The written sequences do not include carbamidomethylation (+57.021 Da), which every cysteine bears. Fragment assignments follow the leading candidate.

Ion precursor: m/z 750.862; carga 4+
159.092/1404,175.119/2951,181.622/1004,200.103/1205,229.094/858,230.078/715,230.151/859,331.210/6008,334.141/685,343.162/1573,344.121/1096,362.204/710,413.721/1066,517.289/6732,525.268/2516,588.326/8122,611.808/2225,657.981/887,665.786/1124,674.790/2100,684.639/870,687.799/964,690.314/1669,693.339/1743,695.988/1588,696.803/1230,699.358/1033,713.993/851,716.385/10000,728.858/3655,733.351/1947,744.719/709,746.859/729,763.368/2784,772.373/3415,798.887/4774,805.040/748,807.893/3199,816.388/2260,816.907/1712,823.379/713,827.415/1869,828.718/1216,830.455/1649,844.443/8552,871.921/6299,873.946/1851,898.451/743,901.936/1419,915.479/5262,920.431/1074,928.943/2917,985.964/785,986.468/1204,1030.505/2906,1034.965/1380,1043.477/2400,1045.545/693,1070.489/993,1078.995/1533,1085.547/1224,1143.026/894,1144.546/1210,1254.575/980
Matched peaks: 159.092 = W immonium; 175.119 = y1; 200.103 = internal-AQ; 229.094 = internal-NN; 230.078 = internal-ND; 230.151 = internal-TK; 331.210 = y3; 343.162 = b4-H2O; 344.121 = internal-NND; 517.289 = y4; 588.326 = y5; 611.808 = b12^2+; 693.339 = b13^2+; 695.988 = b20^3+; 699.358 = y6-NH3; 716.385 = y6; 728.858 = b14^2+; 763.368 = b15-H2O^2+; 772.373 = b15^2+; 798.887 = b16-H2O^2+; 805.040 = b23^3+; 807.893 = b16^2+; 827.415 = y7-NH3; 828.718 = b24^3+; 844.443 = y7; 871.921 = b17^2+; 898.451 = y8-NH3; 915.479 = y8; 920.431 = b18-NH3^2+; 928.943 = b18^2+; 985.964 = b19^2+; 986.468 = b19^2+ isotope; 1030.505 = y9; 1034.965 = b20-NH3^2+; 1043.477 = b20^2+; 1070.489 = b21-NH3^2+; 1078.995 = b21^2+; 1085.547 = b11; 1143.026 = b22^2+; 1144.546 = y10
Potential peptides:
1) ASTTKPDDLGVHYASAQNNDAQQAWGVR	0.99
Elemental formula: C127H194N40O45
Bond coverage: 16 of 27
Measured neutral mass: 2999.419 Da

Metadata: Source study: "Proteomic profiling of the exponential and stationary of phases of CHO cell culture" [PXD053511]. Organism: Cricetulus griseus. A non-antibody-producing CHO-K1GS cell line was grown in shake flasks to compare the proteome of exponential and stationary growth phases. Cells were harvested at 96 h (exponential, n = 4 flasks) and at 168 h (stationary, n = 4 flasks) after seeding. Sample details: strain: CHO-K1GS (non-antibody producing); material: cell pellet; medium: CD FortiCHO with 4 mM L-glutamine; treatment: cycloheximide before harvest; dose: 100 µg/ml for 5 min; time: 96 h (exponential phase). The protease here was trypsin. These are HCD spectra acquired on Orbitrap Eclipse.